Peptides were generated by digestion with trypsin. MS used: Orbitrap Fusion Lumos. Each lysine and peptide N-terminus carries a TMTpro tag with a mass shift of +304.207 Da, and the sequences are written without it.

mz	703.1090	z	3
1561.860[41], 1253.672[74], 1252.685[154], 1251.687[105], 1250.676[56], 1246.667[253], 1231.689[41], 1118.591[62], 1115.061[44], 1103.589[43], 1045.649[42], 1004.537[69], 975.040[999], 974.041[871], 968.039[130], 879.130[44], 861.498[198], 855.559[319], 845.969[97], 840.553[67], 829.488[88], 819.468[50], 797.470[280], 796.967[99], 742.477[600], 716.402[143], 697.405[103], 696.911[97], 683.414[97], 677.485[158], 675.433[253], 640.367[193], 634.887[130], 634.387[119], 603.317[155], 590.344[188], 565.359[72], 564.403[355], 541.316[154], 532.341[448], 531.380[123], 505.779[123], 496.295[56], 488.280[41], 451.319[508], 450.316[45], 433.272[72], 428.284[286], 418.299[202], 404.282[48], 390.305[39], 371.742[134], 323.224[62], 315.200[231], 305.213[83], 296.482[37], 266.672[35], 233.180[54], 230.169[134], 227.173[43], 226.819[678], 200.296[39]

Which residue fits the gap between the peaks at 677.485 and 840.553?
They sit 163.068 apart, and that matches tyrosine (Y) (residue mass 163.063).

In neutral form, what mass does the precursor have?
Taking the proton mass 1.00728 off the m/z and then multiplying by 3 gives 2106.305 Da.

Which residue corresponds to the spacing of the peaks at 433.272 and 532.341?
For a gap of 99.069, the match is valine (V), with residue mass 99.068.

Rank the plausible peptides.
GAVPIILAGNGYLLK [0.99]

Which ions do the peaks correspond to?
742.477 b5
451.319 y1
532.341 b3
564.403 y2
855.559 b6
677.485 y3
305.213 whole tag
433.272 b2
840.553 y4

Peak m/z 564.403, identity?
The signal at m/z 564.403 corresponds to y2, namely the last 2 residues (LK), charge 1+.

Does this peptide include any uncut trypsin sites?
No.

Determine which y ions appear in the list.
y1, y2, y3 and y4.